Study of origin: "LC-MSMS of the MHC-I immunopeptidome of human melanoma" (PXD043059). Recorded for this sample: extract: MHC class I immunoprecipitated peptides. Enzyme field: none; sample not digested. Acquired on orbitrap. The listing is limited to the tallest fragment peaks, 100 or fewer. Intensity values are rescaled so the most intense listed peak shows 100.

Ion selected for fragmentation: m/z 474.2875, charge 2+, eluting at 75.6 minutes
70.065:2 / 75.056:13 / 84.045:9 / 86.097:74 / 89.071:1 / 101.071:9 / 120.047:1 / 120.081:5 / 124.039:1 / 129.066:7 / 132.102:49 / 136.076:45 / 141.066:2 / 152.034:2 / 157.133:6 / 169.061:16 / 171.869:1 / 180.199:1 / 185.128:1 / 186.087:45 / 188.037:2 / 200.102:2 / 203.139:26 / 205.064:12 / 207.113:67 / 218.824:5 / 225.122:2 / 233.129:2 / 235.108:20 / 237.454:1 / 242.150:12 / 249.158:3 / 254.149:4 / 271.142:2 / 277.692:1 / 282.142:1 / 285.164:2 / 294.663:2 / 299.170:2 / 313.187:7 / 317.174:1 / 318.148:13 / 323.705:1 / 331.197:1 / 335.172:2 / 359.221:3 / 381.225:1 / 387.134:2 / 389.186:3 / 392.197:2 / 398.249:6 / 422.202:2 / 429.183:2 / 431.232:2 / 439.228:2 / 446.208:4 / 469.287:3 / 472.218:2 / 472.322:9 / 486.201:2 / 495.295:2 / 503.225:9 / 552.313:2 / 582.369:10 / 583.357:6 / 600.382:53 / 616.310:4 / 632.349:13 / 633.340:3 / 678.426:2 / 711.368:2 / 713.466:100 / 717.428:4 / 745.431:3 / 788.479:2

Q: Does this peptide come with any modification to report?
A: None.

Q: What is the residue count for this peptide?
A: A total of 8 residues.

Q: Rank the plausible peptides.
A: AYLQRIAL (confident, 98%)

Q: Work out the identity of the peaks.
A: 84.045: immonium Q-NH3 | 86.097: immonium L/I | 101.071: immonium Q | 132.102: y1 | 136.076: immonium Y | 185.128: y2-H2O | 203.139: y2 | 207.113: a2 | 235.108: b2 | 242.150: internal LQ | 285.164: internal QR | 398.249: internal LQR | 469.287: internal QRIA | 472.322: y4 | 583.357: y5-NH3 | 600.382: y5 | 632.349: b5 | 713.466: y6 | 745.431: b6
Probable second peptide in the scan: GQIGM(+15.99)IQAL [z=2] - 186.087: b2 | 299.170: b3 | 331.197: y3 | 503.225: b5 | 616.310: b6